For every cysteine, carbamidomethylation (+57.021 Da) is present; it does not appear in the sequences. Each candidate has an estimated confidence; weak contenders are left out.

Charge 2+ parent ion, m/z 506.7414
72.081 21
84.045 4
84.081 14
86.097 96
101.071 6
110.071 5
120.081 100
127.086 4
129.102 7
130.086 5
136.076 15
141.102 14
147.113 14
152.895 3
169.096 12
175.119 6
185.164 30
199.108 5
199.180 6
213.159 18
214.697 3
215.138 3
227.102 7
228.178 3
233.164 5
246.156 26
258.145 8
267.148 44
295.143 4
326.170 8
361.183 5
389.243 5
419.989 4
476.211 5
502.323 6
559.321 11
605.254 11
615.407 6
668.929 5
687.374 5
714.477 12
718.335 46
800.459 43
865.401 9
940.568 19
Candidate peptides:
* FFLEDDAR | 99%
Explained intensity: 52%; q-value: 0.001; From protein: tryptophan--tRNA ligase (GSPATT00001942001, A0D783); Location: 341-348; Taxon: Paramecium tetraurelia; Residues whose order the peaks leave open: none
Fragment matches: 175.12 y1+; 246.16 y2+; 361.18 y3+; 476.21 y4+; 605.25 y5+; 718.34 y6+; 865.40 y7+; 295.14 b2+; 267.15 a2+; 84.05 immonium E-H2O; 86.10 immonium L/I; 120.08 immonium F

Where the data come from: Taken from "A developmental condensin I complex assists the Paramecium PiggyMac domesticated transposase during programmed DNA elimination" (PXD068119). Derived from Paramecium tetraurelia. The proteins were cleaved with trypsin. Instrument: timsTOF Pro 2.